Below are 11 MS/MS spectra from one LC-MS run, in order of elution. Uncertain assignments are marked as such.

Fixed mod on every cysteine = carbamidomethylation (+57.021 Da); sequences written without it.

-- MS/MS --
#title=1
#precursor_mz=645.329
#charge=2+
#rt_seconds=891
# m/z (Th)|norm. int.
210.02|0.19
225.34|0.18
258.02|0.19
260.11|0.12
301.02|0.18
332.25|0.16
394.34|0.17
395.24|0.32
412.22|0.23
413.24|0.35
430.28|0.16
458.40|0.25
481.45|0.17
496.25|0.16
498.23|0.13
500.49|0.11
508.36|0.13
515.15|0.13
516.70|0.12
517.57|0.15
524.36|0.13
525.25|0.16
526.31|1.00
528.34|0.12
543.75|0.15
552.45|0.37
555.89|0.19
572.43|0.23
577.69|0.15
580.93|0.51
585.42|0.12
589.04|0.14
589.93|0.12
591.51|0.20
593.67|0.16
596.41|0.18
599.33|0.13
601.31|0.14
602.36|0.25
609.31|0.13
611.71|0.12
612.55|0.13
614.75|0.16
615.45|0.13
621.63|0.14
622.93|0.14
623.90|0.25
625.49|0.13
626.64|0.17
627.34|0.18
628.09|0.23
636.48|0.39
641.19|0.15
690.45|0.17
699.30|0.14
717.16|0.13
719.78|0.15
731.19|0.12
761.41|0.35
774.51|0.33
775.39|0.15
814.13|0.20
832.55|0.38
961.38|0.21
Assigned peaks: 332.25 y4, 591.51 y6, 690.45 y7, 761.41 y8, 832.55 y9, 961.38 y10, 481.45 y10++, 552.45 y12++, 258.02 b3, 458.40 b5, 699.30 b8, 430.28 a5, 636.48 parent-H2O++
Possible peptides:
1) ADAAEAAVMKGGAK: 98%
Modified residues: none | Molecular formula: C53H92N16O19S | Intensity explained: 24% | Cleavages seen: 8 of 13 | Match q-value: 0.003

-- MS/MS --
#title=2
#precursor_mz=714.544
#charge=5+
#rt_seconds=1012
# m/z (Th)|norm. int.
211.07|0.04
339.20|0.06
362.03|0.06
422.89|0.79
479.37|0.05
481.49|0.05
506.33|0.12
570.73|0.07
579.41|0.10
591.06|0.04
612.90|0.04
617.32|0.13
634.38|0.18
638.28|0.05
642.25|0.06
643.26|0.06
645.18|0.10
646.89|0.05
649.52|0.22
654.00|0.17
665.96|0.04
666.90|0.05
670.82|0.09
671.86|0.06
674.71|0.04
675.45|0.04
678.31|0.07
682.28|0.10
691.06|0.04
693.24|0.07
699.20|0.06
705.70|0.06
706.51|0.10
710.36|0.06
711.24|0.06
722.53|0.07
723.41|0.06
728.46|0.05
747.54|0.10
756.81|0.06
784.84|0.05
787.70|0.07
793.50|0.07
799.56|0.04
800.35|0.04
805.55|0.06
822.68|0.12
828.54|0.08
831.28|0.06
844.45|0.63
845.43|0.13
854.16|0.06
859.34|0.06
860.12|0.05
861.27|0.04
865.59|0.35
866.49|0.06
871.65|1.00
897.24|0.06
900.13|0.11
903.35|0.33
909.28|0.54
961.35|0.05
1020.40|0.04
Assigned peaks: 506.33 y5, 634.38 y6, 747.54 y7, 844.45 y8, 422.89 y8++, 805.55 b7, 579.41 b10++, 900.13 b15++, 828.54 b21+++, 871.65 b22+++, 909.28 b23+++, 617.32 y6-NH3, 845.43 y8 M+1
Possible peptides:
1) ETTKMVDSKHPEYDHEKPDQSEIPLQSGTNK: 99%
Modified residues: none | Molecular formula: C151H238N42O56S | Intensity explained: 51% | Cleavages seen: 9 of 30 | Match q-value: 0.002

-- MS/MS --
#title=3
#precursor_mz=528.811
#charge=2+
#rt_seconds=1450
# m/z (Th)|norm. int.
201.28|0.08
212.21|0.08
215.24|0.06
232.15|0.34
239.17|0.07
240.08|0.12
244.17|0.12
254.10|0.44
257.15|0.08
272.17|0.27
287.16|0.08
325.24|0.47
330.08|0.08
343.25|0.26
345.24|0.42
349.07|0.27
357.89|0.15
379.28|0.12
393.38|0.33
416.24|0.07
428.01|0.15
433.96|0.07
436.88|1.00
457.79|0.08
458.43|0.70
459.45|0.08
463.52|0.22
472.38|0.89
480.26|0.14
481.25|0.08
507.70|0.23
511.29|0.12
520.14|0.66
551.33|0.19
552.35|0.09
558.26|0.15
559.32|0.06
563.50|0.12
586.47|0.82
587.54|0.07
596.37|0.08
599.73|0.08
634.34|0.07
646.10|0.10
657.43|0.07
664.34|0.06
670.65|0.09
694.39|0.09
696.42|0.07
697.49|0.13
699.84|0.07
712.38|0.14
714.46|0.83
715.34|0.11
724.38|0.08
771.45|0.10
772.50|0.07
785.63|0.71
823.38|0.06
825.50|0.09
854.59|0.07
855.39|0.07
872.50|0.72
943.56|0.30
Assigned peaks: 232.15 y2, 345.24 y3, 458.43 y4, 586.47 y5, 714.46 y6, 357.89 y6++, 785.63 y7, 393.38 y7++, 872.50 y8, 436.88 y8++, 943.56 y9, 472.38 y9++, 272.17 b3, 343.25 b4, 712.38 b7, 825.50 b8, 696.42 y6-H2O, 697.49 y6-NH3, 254.10 b3-H2O, 325.24 b4-H2O, 694.39 b7-H2O, 244.17 a3, 520.14 parent-H2O++, 459.45 y4 M+1, 587.54 y5 M+1, 715.34 y6 M+1
Possible peptides:
1) (+42.01)-AASAQKLLGR: 99%
Modified residues: acetylation on the N-terminus | Molecular formula: C45H81N15O14 | Intensity explained: 72% | Cleavages seen: 8 of 9 | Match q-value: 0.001

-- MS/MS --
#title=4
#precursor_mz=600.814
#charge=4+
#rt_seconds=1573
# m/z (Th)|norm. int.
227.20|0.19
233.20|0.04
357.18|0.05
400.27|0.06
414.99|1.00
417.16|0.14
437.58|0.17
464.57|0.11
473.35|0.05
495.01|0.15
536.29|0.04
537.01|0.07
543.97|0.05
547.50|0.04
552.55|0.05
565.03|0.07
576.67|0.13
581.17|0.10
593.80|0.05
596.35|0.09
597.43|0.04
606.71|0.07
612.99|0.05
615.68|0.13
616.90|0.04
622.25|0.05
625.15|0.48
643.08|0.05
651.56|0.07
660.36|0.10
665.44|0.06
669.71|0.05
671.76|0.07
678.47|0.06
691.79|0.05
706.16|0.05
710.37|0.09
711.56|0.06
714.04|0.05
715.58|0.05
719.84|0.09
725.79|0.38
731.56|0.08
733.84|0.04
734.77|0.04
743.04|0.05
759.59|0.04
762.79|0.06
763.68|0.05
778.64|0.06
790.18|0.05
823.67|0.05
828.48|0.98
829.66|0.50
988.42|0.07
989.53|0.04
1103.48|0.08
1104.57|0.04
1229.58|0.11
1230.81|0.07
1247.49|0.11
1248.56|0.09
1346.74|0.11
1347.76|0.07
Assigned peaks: 473.35 y4, 731.56 y6, 828.48 y7, 414.99 y7++, 464.57 y8++, 536.29 y10++, 593.80 y11++, 651.56 y12++, 790.18 y14++, 725.79 y19+++, 227.20 b2, 665.44 b11++, 596.35 parent-H2O++++, 829.66 y7 M+1
Possible peptides:
1) LIGWRPVNYDDGSVPEEIKGR: 98%
Modified residues: none | Molecular formula: C107H166N30O33 | Intensity explained: 48% | Cleavages seen: 9 of 20 | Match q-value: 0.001

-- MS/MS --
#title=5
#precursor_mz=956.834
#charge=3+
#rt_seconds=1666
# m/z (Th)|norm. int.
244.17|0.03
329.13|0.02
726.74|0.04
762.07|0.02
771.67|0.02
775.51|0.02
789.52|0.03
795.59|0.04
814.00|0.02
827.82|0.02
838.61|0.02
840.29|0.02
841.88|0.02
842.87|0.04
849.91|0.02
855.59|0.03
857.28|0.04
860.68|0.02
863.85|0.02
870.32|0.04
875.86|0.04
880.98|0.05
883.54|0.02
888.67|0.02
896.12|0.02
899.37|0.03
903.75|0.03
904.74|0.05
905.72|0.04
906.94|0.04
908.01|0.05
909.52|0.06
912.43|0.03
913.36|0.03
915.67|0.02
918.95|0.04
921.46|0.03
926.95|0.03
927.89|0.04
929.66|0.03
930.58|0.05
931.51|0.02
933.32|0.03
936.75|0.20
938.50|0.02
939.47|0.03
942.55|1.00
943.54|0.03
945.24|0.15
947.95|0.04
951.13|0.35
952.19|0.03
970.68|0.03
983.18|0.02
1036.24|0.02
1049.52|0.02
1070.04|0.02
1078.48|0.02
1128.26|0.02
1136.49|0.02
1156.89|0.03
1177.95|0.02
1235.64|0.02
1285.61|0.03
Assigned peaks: 942.55 y8, 329.13 b4, 951.13 parent-H2O+++
Possible peptides:
1) SLGAASQEAQKIFNALSPIEHATIESR: 25%

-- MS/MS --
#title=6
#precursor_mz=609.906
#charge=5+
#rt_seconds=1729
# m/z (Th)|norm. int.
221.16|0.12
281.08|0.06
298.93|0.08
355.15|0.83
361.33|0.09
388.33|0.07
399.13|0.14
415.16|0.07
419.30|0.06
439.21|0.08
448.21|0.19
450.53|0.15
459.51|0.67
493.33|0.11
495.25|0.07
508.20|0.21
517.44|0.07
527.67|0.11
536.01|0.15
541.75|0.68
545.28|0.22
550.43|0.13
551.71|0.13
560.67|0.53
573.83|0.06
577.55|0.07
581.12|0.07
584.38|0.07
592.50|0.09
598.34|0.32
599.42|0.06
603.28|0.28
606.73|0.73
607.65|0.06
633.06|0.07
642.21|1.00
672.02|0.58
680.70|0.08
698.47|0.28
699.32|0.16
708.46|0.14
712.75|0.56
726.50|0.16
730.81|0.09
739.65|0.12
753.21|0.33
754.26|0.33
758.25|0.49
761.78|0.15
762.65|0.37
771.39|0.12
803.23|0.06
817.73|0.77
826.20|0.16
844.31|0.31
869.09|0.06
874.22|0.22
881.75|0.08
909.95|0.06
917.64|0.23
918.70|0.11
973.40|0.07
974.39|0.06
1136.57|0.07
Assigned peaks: 388.33 y3, 517.44 y4, 459.51 y7++, 698.47 y11++, 762.65 y12++, 844.31 y13++, 803.23 y18+++, 973.40 y23+++, 550.43 b9++, 761.78 b12++, 826.20 b13++, 672.02 b16+++, 771.39 a7, 917.64 y7 or y14++
Possible peptides:
1) QAPGERCYHIFYQIYSDFRPELKK: 98%
Modified residues: only the fixed ones | Molecular formula: C140H205N37O38S | Intensity explained: 23% | Cleavages seen: 10 of 23 | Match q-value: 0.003

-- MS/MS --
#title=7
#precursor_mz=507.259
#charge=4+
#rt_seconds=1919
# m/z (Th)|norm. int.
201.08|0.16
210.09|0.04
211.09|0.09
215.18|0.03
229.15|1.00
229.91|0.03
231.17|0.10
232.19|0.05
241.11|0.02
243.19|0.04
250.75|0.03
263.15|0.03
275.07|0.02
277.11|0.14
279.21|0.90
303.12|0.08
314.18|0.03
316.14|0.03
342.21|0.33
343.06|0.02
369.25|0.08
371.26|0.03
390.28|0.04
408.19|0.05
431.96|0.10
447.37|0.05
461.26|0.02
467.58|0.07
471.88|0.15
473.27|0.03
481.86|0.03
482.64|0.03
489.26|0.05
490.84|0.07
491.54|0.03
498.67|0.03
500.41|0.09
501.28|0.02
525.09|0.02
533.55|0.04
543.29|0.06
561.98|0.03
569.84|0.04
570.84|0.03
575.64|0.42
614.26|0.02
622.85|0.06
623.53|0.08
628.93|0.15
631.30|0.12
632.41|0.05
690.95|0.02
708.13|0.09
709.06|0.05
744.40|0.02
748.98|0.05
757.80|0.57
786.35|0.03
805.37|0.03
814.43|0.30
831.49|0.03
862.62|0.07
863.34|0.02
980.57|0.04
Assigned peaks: 369.25 y3, 500.41 y4, 631.30 y5, 744.40 y6, 831.49 y7, 708.13 y12++, 757.80 y13++, 862.62 y15++, 575.64 y15+++, 628.93 y16+++, 303.12 b3, 215.18 y2-NH3, 275.07 a3, 814.43 y7-NH3 or y14++, 501.28 y4 M+1, 632.41 y5 M+1
Possible peptides:
1) AACPIVERLANSLMMHGR: 99%
Modified residues: only the fixed ones | Molecular formula: C84H144N28O24S3 | Intensity explained: 33% | Cleavages seen: 9 of 17 | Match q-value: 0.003

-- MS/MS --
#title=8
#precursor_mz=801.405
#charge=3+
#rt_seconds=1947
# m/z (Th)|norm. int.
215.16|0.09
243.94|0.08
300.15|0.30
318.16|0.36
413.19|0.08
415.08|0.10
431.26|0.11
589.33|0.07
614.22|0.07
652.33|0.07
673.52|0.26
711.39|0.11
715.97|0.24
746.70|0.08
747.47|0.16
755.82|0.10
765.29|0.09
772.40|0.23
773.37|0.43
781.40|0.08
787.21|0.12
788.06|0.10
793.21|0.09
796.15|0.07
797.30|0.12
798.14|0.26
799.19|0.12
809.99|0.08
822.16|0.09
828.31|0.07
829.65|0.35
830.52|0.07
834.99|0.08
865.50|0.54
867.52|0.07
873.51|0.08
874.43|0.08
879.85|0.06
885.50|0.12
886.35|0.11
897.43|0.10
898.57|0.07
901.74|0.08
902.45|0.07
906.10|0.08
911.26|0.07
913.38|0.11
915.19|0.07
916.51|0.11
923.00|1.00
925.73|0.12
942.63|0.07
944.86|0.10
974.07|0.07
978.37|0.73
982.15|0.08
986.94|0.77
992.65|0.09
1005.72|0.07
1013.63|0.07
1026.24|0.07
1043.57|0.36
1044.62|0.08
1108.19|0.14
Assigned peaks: 673.52 y6, 772.40 y7, 885.50 y8, 1013.63 y9, 773.37 y14++, 829.65 y15++, 986.94 y18++, 318.16 b3, 431.26 b4, 867.52 y8-H2O, 300.15 b3-H2O, 413.19 b4-H2O
Possible peptides:
1) TSEIQDALDACNAKIVALENAR: 90%
Modified residues: only the fixed ones | Molecular formula: C99H168N30O37S | Intensity explained: 30% | Cleavages seen: 8 of 21 | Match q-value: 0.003

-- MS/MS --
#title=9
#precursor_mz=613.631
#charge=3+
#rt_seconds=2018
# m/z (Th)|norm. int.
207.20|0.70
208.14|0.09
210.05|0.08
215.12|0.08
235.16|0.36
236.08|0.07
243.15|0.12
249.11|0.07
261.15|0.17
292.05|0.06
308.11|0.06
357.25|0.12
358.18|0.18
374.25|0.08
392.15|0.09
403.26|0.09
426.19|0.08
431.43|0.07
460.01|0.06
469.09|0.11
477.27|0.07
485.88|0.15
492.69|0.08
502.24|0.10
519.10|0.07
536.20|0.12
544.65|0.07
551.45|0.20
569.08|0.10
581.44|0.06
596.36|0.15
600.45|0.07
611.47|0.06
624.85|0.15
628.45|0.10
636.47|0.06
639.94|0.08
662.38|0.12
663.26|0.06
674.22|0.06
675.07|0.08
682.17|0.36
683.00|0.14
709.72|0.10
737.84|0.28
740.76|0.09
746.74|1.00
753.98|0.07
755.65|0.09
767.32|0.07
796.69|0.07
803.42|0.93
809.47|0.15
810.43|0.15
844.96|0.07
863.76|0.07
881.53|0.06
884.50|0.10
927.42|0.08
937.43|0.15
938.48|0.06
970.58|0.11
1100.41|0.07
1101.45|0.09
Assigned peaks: 261.15 y3, 374.25 y4, 431.43 y5, 502.24 y6, 662.38 y7, 809.47 y8, 937.43 y9, 682.17 y12++, 746.74 y13++, 235.16 b2, 477.27 b4, 243.15 y3-H2O, 357.25 y4-NH3, 207.20 a2, 884.50 y15++ or b7-H2O, 663.26 y7 M+1, 938.48 y9 M+1
Possible peptides:
1) AYIEDFYKFCAGLGGK: 99%
Modified residues: only the fixed ones | Molecular formula: C86H123N19O24S | Intensity explained: 42% | Cleavages seen: 10 of 15 | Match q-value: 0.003

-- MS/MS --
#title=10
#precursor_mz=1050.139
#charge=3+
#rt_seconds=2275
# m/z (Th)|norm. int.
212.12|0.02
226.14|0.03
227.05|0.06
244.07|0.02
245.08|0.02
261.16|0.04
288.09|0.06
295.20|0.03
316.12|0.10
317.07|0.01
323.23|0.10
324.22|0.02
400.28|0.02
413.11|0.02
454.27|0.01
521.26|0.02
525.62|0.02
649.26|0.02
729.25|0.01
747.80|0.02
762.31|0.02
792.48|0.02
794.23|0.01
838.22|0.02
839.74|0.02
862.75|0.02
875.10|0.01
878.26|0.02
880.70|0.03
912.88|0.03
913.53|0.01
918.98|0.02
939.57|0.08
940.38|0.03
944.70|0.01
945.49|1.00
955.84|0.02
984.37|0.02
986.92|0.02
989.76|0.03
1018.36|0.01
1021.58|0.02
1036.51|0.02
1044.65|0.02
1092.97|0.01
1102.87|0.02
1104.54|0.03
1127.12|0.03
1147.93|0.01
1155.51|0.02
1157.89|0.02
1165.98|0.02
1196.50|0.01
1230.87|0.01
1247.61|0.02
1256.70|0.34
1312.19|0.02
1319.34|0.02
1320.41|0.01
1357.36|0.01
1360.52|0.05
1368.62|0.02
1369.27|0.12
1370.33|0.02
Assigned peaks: 649.26 y5, 762.31 y6, 989.76 y8, 1104.54 y9, 880.70 y21+++, 912.88 y22+++, 945.49 y23+++, 316.12 b3, 413.11 b4, 227.05 b2-H2O, 288.09 a3, 939.57 y23-NH3+++ or y23-H2O+++
Possible peptides:
1) (+42.01)-SDAPPQPENEQECMCTQDKVLQFLNK: 90%
Modified residues: acetylation on the N-terminus | Molecular formula: C131H206N36O48S3 | Intensity explained: 50% | Cleavages seen: 7 of 25 | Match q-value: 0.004

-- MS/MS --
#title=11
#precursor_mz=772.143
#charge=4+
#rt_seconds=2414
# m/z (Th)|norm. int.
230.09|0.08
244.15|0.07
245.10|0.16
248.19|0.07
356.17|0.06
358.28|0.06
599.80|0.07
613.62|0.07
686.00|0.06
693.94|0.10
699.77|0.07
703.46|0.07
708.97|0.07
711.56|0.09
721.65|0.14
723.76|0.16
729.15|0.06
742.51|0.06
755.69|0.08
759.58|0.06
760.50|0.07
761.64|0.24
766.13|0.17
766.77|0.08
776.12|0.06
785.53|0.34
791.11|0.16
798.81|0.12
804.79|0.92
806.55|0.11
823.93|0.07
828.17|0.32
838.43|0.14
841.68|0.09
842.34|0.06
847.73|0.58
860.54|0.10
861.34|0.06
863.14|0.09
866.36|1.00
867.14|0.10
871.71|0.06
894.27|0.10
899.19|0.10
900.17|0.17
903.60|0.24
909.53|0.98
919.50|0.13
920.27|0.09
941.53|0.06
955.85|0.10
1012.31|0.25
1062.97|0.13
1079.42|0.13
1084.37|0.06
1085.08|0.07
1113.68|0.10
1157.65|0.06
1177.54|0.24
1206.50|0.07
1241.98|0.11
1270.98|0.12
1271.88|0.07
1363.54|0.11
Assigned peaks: 248.19 y3, 1079.42 b11, 686.00 b13++, 721.65 b14++, 899.19 b17++, 955.85 b18++, 1012.31 b19++, 1062.97 b20++, 761.64 b22+++, 1177.54 b23++, 785.53 b23+++, 828.17 b24+++, 866.36 b25+++, 1363.54 b26++, 909.53 b26+++, 230.09 y3-H2O
Possible peptides:
1) GKPPIEGGEVDYKAFAHLITTGAQDELASA: 90%
Modified residues: none | Molecular formula: C137H213N35O46 | Intensity explained: 42% | Cleavages seen: 13 of 29 | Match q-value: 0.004

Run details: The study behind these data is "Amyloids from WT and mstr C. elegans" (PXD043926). The sample was prepared from Caenorhabditis elegans. Sample conditions: strain: N2; genotype: wild type; material: whole worms; time: young adult; extract: amyloid enrichment (water-recovered, NaCl-precipitated insoluble fraction). The proteins had been digested by trypsin. The instrument was Orbitrap Fusion Lumos, and the fragmentation method was HCD. Fragment m/z values are accurate only to about 0.5.